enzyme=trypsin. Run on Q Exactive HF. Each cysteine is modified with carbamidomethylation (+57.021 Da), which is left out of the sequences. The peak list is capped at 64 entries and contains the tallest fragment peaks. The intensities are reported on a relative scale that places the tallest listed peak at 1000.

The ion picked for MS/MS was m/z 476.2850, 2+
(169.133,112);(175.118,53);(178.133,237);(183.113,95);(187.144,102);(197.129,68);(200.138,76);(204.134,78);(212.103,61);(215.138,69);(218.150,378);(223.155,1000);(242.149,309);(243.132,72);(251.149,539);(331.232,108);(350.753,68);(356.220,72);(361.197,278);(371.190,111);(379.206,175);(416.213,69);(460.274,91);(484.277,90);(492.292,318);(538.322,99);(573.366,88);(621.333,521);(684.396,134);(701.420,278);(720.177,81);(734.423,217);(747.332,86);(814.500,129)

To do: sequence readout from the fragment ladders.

Precursor: m/z 476.2850; charge: 2+; neutral mass: 950.555 Da.

y series read C-terminus first; origin at water plus a proton (19.018):
y2 218.150: +199.132 = a gap that may be A + K (this step gives no order)
y3 331.232: +113.082 = L/I
y4 460.274: +129.042 = E
y5 573.366: +113.092 = L/I
y6 701.420: +128.054 = Q
y7 814.500: +113.080 = L/I
Gap from the last y ion to MH+: 137.06 = H

b series, read from the N-terminus, starting from a proton (1.007):
b2 251.149: +250.142 = a gap that may be H + L/I (this step gives no order)
b3 379.206: +128.057 = Q
b4 492.292: +113.086 = L/I
b5 621.333: +129.041 = E
b6 734.423: +113.090 = L/I
Subtract the last b ion from the whole peptide (MH+, less water): 199.13 = a gap that may be A + K (this step gives no order)

Partial sequence: HLQLEL<gap 199.132>. Mass does not tell L from I, so L stands for either.

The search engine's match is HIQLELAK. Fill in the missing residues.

199.132 = AK (calculated 199.132)
Total: 950.555 Da calculated, 950.555 Da from the precursor.

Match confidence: secure
Fragment matches: {"y2 +AK": 218.150, "y3 +L": 331.232, "y4 +E": 460.274, "y5 +L": 573.366, "y6 +Q": 701.420, "y7 +I": 814.500, "b2 +HI": 251.149, "b3 +Q": 379.206, "b4 +L": 492.292, "b5 +E": 621.333, "b6 +L": 734.423, "y2-H2O": 200.138, "y6-NH3": 684.396, "b3-H2O": 361.197, "a2": 223.155, "internal LE-CO": 215.138, "internal IQ": 242.149, "internal LE": 243.132, "internal QLE": 371.190, "internal IQLE": 484.277}